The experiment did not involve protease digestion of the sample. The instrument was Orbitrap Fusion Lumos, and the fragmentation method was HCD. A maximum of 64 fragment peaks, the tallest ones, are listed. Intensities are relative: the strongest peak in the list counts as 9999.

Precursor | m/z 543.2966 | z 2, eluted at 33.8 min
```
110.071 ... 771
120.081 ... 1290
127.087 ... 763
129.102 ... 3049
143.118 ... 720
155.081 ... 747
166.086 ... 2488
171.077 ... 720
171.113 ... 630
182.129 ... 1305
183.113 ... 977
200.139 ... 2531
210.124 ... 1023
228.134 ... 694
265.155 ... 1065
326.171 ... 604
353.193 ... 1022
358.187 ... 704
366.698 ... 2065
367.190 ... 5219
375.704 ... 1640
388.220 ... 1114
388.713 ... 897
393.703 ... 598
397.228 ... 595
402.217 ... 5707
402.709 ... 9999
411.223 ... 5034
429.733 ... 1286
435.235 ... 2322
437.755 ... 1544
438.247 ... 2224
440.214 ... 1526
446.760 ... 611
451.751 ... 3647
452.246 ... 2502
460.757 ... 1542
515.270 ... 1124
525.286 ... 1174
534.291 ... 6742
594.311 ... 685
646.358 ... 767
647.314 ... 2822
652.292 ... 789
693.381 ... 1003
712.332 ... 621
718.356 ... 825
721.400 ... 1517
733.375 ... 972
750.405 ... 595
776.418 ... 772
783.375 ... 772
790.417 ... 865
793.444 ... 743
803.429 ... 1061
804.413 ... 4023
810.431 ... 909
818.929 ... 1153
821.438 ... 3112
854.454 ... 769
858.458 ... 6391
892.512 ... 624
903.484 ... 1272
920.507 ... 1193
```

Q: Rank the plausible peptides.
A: QVHRTQAVF
ID confidence: 0.99

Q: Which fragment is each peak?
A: [(402.709, "b7-NH3²⁺"), (534.291, "precursor-H2O²⁺"), (858.458, "y7"), (402.217, "b7-H2O²⁺"), (367.190, "b6-NH3²⁺"), (411.223, "b7²⁺"), (804.413, "b7-NH3"), (451.751, "b8-H2O²⁺"), (821.438, "b7"), (200.139, "a2"), (452.246, "b8-NH3²⁺"), (166.086, "y1"), (366.698, "b6-H2O²⁺"), (375.704, "b6²⁺"), (460.757, "b8²⁺"), (721.400, "y6"), (120.081, "Imm-F"), (429.733, "y7²⁺"), (903.484, "b8-NH3"), (920.507, "b8"), (265.155, "y2"), (803.429, "b7-H2O"), (210.124, "b2-H2O"), (733.375, "b6-NH3"), (110.071, "Imm-H"), (793.444, "a7"), (143.118, "internal-AV-CO"), (228.134, "b2"), (171.113, "internal-AV"), (892.512, "a8"), (750.405, "b6")]

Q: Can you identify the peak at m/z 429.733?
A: The peak at m/z 429.733 belongs to y7²⁺, i.e. the last 7 residues (HRTQAVF), charge 2+.

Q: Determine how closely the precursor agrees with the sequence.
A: By calculation the m/z is 543.2962, which means an error of +0.8 ppm.

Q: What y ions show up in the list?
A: y1, y2, y6 and y7.